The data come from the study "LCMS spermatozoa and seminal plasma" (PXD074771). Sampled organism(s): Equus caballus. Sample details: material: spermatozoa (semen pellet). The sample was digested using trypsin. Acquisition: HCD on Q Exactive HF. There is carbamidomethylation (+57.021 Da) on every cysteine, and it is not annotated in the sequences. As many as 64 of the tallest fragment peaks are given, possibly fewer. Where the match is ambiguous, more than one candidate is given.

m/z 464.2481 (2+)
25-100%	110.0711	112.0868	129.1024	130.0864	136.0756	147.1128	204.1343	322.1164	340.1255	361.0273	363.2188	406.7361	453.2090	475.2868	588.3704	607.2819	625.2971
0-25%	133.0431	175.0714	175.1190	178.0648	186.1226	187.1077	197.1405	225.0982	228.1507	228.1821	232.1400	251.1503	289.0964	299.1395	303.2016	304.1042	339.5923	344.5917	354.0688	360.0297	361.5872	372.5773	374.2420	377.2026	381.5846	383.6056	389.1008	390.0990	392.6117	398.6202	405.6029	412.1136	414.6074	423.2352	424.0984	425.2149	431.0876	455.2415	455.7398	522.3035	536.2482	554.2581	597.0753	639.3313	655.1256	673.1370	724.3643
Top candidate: DSHLTAVGK
Confidence: 0.99
Competing matches: none found
Modified residues: none
Molecular formula: C39H66N12O14
Explained intensity: 65%
Cleavages seen: 8 of 8
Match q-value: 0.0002
Protein's organism: Equus caballus
Observed mass: 926.482 Da
Residues the ladder does not order: none
Explained peaks: y1 = 147.1128 | y2 = 204.1343 | y3 = 303.2016 | y4 = 374.2420 | y5 = 475.2868 | y6 = 588.3704 | y7^2 = 363.2188 | y8^2 = 406.7361 | b3 = 340.1255 | b4 = 453.2090 | b5 = 554.2581 | b6 = 625.2971 | b7 = 724.3643 | y1-18 = 129.1024 | y1-17 = 130.0864 | y2-18 = 186.1226 | y2-17 = 187.1077 | b3-18 = 322.1164 | b5-18 = 536.2482 | b6-18 = 607.2819 | a2 = 175.0714 | a4 = 425.2149 | prec-18^2 = 455.2415 | prec-17^2 = 455.7398 | internal SH = 225.0982 | internal HL = 251.1503 | internal HLTA = 423.2352 | immonium H = 110.0711